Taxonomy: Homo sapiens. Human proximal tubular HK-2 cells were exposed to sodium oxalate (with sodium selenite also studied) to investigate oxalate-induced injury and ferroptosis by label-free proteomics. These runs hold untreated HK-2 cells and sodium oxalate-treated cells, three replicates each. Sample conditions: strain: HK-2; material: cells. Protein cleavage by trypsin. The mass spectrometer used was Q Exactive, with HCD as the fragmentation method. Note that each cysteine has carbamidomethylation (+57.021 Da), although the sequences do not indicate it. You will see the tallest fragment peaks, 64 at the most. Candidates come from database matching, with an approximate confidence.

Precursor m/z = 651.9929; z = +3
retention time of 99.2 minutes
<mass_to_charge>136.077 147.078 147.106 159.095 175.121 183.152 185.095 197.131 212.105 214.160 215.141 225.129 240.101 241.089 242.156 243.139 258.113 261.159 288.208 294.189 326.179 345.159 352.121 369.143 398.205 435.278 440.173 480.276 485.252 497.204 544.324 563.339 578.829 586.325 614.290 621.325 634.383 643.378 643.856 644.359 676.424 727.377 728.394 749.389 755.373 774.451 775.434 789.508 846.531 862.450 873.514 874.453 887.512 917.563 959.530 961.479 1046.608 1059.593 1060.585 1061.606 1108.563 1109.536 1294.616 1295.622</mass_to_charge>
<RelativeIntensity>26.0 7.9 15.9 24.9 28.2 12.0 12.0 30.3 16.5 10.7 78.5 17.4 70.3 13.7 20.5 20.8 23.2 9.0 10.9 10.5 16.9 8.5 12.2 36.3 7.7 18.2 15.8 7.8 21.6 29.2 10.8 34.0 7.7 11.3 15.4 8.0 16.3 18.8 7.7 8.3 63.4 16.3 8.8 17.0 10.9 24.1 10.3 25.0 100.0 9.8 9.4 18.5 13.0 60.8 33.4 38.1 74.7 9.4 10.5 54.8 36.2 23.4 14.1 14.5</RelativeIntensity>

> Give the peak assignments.
215.141 is a2, 961.479 is y8, 1108.563 is y9, 159.095 is Imm-W, 485.252 is y4, 243.139 is b2, 874.453 is y7, 225.129 is b2-H2O, 326.179 is b3-H2O, 727.377 is y6, 614.290 is y5, 1295.622 is y10 iso1, 1294.616 is y10, 755.373 is y13(2+), 261.159 is y2

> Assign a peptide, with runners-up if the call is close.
{"EITTGSAWFSFLESHNK": "high, 99%"}